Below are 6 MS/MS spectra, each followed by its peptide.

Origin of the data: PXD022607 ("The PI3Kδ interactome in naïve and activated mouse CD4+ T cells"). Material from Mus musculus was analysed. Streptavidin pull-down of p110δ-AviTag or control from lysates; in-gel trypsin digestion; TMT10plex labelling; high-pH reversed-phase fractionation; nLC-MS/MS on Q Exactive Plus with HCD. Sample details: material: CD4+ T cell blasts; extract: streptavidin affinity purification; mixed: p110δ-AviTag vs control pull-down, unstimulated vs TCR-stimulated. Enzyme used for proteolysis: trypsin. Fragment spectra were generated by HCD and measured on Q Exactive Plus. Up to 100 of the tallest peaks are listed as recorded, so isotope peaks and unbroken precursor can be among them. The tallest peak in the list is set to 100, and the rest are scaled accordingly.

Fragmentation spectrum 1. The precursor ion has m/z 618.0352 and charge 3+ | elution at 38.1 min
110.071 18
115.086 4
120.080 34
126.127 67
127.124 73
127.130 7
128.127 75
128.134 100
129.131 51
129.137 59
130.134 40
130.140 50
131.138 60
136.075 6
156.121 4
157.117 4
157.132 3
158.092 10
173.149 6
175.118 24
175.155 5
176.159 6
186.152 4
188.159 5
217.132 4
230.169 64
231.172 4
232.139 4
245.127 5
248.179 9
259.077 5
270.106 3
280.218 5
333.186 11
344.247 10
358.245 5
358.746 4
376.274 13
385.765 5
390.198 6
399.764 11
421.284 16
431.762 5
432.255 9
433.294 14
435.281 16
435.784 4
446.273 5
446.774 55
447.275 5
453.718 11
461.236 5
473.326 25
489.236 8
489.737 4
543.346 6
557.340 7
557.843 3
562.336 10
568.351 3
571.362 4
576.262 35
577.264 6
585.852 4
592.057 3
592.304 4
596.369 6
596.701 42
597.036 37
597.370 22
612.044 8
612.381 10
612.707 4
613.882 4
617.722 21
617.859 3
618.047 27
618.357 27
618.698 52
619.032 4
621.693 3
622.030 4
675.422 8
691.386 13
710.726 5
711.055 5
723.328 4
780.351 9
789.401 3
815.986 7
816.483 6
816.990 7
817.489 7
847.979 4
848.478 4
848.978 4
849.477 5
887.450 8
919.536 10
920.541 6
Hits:
* [TMT6plex]-K[TMT6plex]QM[Oxidation]APFLEGK[TMT6plex]	90%
Precursor mass error: -3.2 ppm; Explained intensity: 56%; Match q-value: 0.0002; Protein match: E3 ubiquitin-protein ligase RNF213 (Rnf213, E9Q555); Residues: 568-577
Identified fragments: 128.134: reporter ion; 128.127: reporter ion; 127.124: reporter ion; 126.127: reporter ion; 230.169: intact tag; 131.138: reporter ion; 129.137: reporter ion; 129.131: reporter ion; 130.140: reporter ion; 596.701: p-CH4SO+++; 130.134: reporter ion; 597.036: p-CH4SO+++ isotope; 120.080: F immonium; 597.370: p-CH4SO+++ 2nd isotope; 433.294: y_2+; 376.274: y_1+; 562.336: y_3+; 919.536: y_6+; 675.422: y_4+; 127.130: reporter ion; 920.541: y_6+ isotope; 358.245: b_2++; 431.762: b_3++; 231.172: intact tag isotope; 358.746: b_2++ isotope

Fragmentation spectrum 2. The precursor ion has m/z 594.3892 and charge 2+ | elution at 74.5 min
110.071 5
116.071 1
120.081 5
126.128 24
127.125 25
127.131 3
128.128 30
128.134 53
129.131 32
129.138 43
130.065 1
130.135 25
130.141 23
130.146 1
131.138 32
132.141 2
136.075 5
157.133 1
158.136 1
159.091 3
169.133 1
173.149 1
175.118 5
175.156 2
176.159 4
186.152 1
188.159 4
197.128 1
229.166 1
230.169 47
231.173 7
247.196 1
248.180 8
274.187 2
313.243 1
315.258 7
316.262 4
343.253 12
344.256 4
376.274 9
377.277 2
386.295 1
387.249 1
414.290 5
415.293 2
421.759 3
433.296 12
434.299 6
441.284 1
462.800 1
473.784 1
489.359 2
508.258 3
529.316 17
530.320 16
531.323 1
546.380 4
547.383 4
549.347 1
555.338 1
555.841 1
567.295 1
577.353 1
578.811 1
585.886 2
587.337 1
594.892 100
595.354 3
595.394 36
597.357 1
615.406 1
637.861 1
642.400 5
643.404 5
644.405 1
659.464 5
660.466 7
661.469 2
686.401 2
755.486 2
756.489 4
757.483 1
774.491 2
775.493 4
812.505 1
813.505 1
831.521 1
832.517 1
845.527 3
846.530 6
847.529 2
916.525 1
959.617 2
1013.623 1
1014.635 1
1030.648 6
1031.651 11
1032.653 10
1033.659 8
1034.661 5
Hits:
* [TMT6plex]-LADLLGK[TMT6plex]	99%
Precursor mass error: -4.4 ppm; Explained intensity: 58%; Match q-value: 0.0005; Protein match: Cytoplasmic dynein 1 heavy chain 1 (Dync1h1, Q9JHU4); Residues: 1602-1608
Identified fragments: 128.134: reporter ion; 230.169: intact tag; 129.138: reporter ion; 129.131: reporter ion; 131.138: reporter ion; 128.128: reporter ion; 127.125: reporter ion; 130.135: reporter ion; 126.128: reporter ion; 130.141: reporter ion; 529.316: b_3+; 343.253: b_1+; 433.296: y_2+; 376.274: y_1+; 231.173: intact tag isotope; 315.258: a_1+; 434.299: y_2+ isotope; 414.290: b_2+; 659.464: y_4+; 642.400: b_4+; 546.380: y_3+; 344.256: b_1+ isotope; 127.131: reporter ion; 845.527: y_6+; 377.277: y_1+ isotope; 132.141: reporter ion isotope; 415.293: b_2+ isotope; 774.491: y_5+; 755.486: b_5+; 386.295: a_2+; 130.146: reporter ion; 812.505: b_6+; 813.505: b_6+ isotope

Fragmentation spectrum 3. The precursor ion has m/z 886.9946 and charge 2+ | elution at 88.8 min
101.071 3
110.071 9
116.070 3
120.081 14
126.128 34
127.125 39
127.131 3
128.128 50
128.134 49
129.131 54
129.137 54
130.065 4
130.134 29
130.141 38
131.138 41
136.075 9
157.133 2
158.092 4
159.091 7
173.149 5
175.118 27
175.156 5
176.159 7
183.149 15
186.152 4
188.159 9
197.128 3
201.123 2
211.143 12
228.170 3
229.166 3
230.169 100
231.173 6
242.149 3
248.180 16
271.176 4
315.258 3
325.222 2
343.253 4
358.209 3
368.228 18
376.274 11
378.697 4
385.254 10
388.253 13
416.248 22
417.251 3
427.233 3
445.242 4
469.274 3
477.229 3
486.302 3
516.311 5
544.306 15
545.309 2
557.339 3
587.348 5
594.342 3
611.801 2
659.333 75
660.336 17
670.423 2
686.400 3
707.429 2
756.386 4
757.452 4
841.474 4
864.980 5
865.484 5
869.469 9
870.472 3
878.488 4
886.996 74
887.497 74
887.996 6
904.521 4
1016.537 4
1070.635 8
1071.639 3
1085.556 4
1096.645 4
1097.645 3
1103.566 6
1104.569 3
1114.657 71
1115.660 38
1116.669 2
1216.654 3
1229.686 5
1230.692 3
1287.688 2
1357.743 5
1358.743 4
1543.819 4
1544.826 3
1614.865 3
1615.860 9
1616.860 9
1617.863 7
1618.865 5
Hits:
* [TMT6plex]-WQDPIFSLATPLR	99%
Precursor mass error: -4.4 ppm; Explained intensity: 85%; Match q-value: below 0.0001; Protein match: NAD-dependent protein deacetylase sirtuin-7 (Sirt7, Q8BKJ9); Residues: 337-349
Identified fragments: 230.169: intact tag; 659.333: b_3+; 887.497: p++ isotope; 886.996: p++; 1114.657: y_10+; 129.137: reporter ion; 129.131: reporter ion; 128.128: reporter ion; 128.134: reporter ion; 131.138: reporter ion; 127.125: reporter ion; 1115.660: y_10+ isotope; 130.141: reporter ion; 126.128: reporter ion; 130.134: reporter ion; 175.118: y_1+; 416.248: b_1+; 368.228: y_3-NH3+; 660.336: b_3+ isotope; 183.149: int PI-CO; 544.306: b_2+; 120.081: F immonium; 388.253: a_1+; 211.143: int PI; 385.254: y_3+; 869.469: b_5+; 159.091: W immonium; 887.996: p++ 2nd isotope; 231.173: intact tag isotope; 1103.566: b_7+; 1357.743: y_12+; 1229.686: y_11+; 516.311: a_2+; 271.176: y_2-NH3+; 445.242: int PIFS; 756.386: b_4+; 904.521: y_8+; 158.092: y_1-NH3+; 1016.537: b_6+; 1096.645: y_10-H2O+; 1085.556: b_7-H2O+; 757.452: y_7+; 878.488: p-NH3++; 1358.743: y_12+ isotope; 841.474: a_5+; 417.251: b_1+ isotope; 557.339: y_5+; 358.209: int PIF; 870.472: b_5+ isotope; 101.071: Q immonium; 486.302: y_4+; 1230.692: y_11+ isotope; 127.131: reporter ion; 469.274: y_4-NH3+; 1216.654: b_8+; 1097.645: y_10-H2O+ isotope; 1104.569: b_7+ isotope; 670.423: y_6+; 1287.688: b_9+; 545.309: b_2+ isotope; 1116.669: y_10+ 2nd isotope; 201.123: int SL

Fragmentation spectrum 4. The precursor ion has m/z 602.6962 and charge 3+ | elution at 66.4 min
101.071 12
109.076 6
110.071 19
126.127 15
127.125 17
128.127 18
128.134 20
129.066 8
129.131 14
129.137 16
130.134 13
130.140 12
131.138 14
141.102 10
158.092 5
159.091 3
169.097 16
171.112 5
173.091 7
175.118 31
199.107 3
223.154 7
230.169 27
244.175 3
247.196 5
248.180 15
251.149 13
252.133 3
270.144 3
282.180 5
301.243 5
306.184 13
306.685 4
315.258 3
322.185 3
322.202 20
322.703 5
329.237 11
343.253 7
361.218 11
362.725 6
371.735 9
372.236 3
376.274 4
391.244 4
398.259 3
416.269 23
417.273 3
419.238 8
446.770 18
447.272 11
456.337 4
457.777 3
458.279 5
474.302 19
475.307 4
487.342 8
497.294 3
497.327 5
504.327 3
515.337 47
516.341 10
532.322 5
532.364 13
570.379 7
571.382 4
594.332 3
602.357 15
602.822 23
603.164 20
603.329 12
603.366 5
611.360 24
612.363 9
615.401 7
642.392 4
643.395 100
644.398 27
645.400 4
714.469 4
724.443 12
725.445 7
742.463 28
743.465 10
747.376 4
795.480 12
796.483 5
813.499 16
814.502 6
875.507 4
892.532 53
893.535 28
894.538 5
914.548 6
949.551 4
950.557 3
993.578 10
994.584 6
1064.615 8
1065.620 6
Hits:
* [TMT6plex]-VSVQVATPALHLSVR	99%
Precursor mass error: -3.2 ppm; Explained intensity: 81%; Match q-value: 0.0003; Protein match: Autophagy-related protein 2 homolog B (Atg2b, Q80XK6); Residues: 740-754
Identified fragments: 643.395: b_4+; 892.532: y_8+; 515.337: b_3+; 175.118: y_1+; 893.535: y_8+ isotope; 742.463: b_5+; 644.398: b_4+ isotope; 230.169: intact tag; 611.360: y_5+; 416.269: b_2+; 128.134: reporter ion; 110.071: H immonium; 474.302: y_4+; 128.127: reporter ion; 446.770: y_8++; 127.125: reporter ion; 169.097: int PA; 129.137: reporter ion; 813.499: b_6+; 126.127: reporter ion; 131.138: reporter ion; 129.131: reporter ion; 306.184: y_5++; 130.134: reporter ion; 251.149: int LH; 724.443: y_6+; 795.480: y_7+; 101.071: Q immonium; 130.140: reporter ion; 361.218: y_3+; 329.237: b_1+; 447.272: y_8++ isotope; 516.341: b_3+ isotope; 993.578: y_9+; 743.465: b_5+ isotope; 141.102: int PA-CO; 612.363: y_5+ isotope; 419.238: int PALH; 487.342: a_3+; 1064.615: y_10+; 223.154: int LH-CO; 615.401: a_4+; 725.445: y_6+ isotope; 173.091: int AT; 814.502: b_6+ isotope; 914.548: b_7+; 1065.620: y_10+ isotope; 994.584: y_9+ isotope; 362.725: y_6++; 532.322: int PALHL; 796.483: y_7+ isotope; 497.327: b_3-H2O+; 158.092: y_1-NH3+; 301.243: a_1+; 282.180: int PAL; 171.112: int VA; 894.538: y_8+ 2nd isotope; 475.307: y_4+ isotope; 714.469: a_5+; 875.507: y_8-NH3+; 306.685: y_5++ isotope; 645.400: b_4+ 2nd isotope; 417.273: b_2+ isotope; 594.332: y_5-NH3+; 497.294: y_9++; 252.133: int ATP-H2O; 270.144: int ATP; 398.259: b_2-H2O+; 322.185: int ALH; 199.107: int TP

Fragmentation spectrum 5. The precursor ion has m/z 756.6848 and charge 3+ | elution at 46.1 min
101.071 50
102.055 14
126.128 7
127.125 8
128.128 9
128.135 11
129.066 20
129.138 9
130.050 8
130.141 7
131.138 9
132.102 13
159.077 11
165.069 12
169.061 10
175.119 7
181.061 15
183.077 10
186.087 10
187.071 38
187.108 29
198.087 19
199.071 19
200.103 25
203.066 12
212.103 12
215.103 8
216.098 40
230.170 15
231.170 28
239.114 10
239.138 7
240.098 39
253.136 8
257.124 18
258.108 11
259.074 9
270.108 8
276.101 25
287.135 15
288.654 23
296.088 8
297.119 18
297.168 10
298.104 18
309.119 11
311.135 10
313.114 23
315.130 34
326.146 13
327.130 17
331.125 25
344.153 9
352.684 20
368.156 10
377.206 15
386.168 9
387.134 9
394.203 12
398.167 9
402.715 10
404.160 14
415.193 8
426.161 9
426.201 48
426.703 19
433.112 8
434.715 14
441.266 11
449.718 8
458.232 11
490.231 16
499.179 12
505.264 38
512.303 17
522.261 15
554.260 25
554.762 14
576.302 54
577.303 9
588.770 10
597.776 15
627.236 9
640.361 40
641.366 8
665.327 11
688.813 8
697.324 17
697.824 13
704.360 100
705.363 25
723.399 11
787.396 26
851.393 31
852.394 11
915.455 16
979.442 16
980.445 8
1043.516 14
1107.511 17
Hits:
* [TMT6plex]-M[Oxidation]QAQM[Oxidation]QQSQAQGEQSDVL	99%
Precursor mass error: -1.6 ppm; Explained intensity: 36%; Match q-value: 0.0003; Protein match: Septin-1 (Septin1, P42209); Residues: 349-366
Identified fragments: 704.360: b_4+; 576.302: b_3+; 101.071: Q immonium; 640.361: b_4-CH4SO+; 505.264: b_2+; 851.393: b_5+; 231.170: y_2+; 787.396: b_5-CH4SO+; 705.363: b_4+ isotope; 512.303: b_3-CH4SO+; 1107.511: b_7+; 915.455: b_6-CH4SO+; 377.206: b_1+; 230.170: intact tag; 1043.516: b_7-CH4SO+; 102.055: E immonium; 132.102: y_1+; 441.266: b_2-CH4SO+; 128.135: reporter ion; 852.394: b_5+ isotope; 577.303: b_3+ isotope; 129.138: reporter ion; 131.138: reporter ion; 128.128: reporter ion; 641.366: b_4-CH4SO+ isotope; 127.125: reporter ion; 130.141: reporter ion; 126.128: reporter ion

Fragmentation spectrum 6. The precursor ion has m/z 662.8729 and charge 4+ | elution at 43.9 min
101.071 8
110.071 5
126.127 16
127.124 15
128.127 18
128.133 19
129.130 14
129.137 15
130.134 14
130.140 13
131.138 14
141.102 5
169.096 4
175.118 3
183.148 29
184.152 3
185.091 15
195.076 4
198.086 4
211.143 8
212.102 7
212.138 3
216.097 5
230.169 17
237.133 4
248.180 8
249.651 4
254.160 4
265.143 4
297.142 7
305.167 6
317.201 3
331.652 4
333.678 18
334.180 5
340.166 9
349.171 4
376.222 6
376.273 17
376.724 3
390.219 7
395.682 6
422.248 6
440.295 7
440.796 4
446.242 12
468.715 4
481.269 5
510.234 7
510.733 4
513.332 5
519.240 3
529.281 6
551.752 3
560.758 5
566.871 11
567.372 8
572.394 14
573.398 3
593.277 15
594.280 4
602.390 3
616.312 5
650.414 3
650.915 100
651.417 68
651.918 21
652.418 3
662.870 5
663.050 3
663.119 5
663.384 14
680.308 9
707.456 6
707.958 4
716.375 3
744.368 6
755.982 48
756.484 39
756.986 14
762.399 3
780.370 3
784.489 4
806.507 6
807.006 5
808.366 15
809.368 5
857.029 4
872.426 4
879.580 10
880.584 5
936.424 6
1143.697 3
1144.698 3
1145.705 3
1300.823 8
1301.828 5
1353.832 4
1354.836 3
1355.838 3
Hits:
* [TMT6plex]-SEM[Oxidation]SQQTTPIPAPRPPLPVK[TMT6plex]	99%
Precursor mass error: -5.6 ppm; Explained intensity: 77%; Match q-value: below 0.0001; Protein match: Phosphatidylinositol 3,4,5-trisphosphate 5-phosphatase 1 (Inpp5d, Q9ES52); Residues: 1132-1151
Identified fragments: 650.915: y_10++; 651.417: y_10++ isotope; 755.982: y_12++; 756.484: y_12++ isotope; 183.148: int PI-CO; 651.918: y_10++ 2nd isotope; 128.133: reporter ion; 128.127: reporter ion; 230.169: intact tag; 376.273: y_1+; 126.127: reporter ion; 129.137: reporter ion; 808.366: b_5+; 593.277: b_3+; 127.124: reporter ion; 572.394: y_3+; 131.138: reporter ion; 756.986: y_12++ 2nd isotope; 130.134: reporter ion; 129.130: reporter ion; 130.140: reporter ion; 446.242: b_2+; 566.871: y_8++; 879.580: y_6+; 680.308: b_4+; 101.071: Q immonium; 1300.823: y_10+; 567.372: y_8++ isotope; 211.143: int PI; 440.295: y_6++; 744.368: b_5-CH4SO+; 806.507: y_13++; 529.281: b_3-CH4SO+; 422.248: int PAPR; 707.456: y_11++; 936.424: b_6+; 880.584: y_6+ isotope; 807.006: y_13++ isotope; 1301.828: y_10+ isotope; 663.119: p++++ isotope; 616.312: b_4-CH4SO+; 809.368: b_5+ isotope; 662.870: p++++; 216.097: int SQ; 141.102: int PA-CO; 707.958: y_11++ isotope; 169.096: int PA; 872.426: b_6-CH4SO+; 254.160: int PR; 198.086: int SQ-H2O; 594.280: b_3+ isotope; 440.796: y_6++ isotope; 857.029: y_14++; 317.201: b_1+; 573.398: y_3+ isotope; 652.418: y_10++ 3rd isotope; 602.390: y_9++; 184.152: int PI-CO isotope; 780.370: a_5+